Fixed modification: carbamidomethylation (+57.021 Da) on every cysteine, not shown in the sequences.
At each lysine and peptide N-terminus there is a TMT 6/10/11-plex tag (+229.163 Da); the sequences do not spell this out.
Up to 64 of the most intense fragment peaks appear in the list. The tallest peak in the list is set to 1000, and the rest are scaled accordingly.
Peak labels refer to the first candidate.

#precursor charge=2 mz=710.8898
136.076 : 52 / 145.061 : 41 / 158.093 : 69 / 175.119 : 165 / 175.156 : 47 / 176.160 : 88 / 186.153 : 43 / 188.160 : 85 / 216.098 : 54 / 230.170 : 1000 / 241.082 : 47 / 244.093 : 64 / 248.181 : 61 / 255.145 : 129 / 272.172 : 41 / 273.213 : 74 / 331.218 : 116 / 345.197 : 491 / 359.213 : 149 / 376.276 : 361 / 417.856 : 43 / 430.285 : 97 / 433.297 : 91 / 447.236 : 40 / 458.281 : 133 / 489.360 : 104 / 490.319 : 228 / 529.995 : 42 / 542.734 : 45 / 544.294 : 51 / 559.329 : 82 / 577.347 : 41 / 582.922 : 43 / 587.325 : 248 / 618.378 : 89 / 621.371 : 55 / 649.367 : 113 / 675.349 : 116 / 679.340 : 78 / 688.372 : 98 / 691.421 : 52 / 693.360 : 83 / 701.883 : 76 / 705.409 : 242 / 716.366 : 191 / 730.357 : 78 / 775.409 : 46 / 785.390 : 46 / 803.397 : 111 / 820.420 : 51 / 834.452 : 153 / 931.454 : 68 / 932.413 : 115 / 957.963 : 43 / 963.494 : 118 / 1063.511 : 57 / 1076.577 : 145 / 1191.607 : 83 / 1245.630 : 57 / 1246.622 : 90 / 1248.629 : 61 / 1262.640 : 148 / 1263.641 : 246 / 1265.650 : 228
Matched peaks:
| m/z | ion |
|---|---|
| 376.276 | y1 +K |
| 433.297 | y2 +G |
| 490.319 | y3 +G |
| 618.378 | y4 +Q |
| 705.409 | y5 +S |
| 834.452 | y6 +E |
| 963.494 | y7 +E |
| 1076.577 | y8 +L |
| 345.197 | b1 +D |
| 458.281 | b2 +L |
| 587.325 | b3 +E |
| 716.366 | b4 +E |
| 803.397 | b5 +S |
| 931.454 | b6 +Q |
| 785.390 | b5-H2O |
| 430.285 | a2 |
| 559.329 | a3 |
| 688.372 | a4 |
| 775.409 | a5 |
| 701.883 | precursor-H2O++ |
| 216.098 | internal-SQ |
| 230.170 | intact tag |
Putative peptide: DLEESQGGK
Conf.: 0.99
PTMs: only the fixed ones | Matched intensity: 55% | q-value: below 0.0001 | Organism: Mus musculus

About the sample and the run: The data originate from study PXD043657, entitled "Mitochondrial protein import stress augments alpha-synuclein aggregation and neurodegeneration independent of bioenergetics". The sample was sourced from Mus musculus. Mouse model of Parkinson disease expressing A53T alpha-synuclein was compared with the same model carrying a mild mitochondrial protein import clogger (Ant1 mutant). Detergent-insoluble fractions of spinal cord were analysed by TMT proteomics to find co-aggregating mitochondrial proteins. Experimental condition: material: spinal cord, Triton X-100 insoluble fraction; extract: 0.5% Triton X-100 insoluble fraction. The peptides result from digestion with trypsin. The instrument was Orbitrap Fusion Lumos.